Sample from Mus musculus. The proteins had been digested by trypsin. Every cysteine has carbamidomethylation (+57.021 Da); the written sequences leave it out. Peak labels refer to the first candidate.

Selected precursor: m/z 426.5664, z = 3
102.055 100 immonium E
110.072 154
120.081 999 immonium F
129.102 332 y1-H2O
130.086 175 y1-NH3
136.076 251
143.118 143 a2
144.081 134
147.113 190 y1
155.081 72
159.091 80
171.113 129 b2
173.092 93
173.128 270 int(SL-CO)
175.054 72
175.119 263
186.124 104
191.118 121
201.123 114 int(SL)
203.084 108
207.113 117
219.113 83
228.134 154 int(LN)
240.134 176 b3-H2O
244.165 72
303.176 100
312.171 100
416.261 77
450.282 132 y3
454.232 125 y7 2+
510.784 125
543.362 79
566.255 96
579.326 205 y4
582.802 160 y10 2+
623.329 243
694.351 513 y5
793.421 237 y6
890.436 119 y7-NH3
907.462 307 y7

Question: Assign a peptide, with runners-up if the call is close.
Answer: IGSLNVDEFRK
Reliability: 99%

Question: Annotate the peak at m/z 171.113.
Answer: The ion at m/z 171.113 is b2, corresponding to the first 2 residues (IG), charge 1+.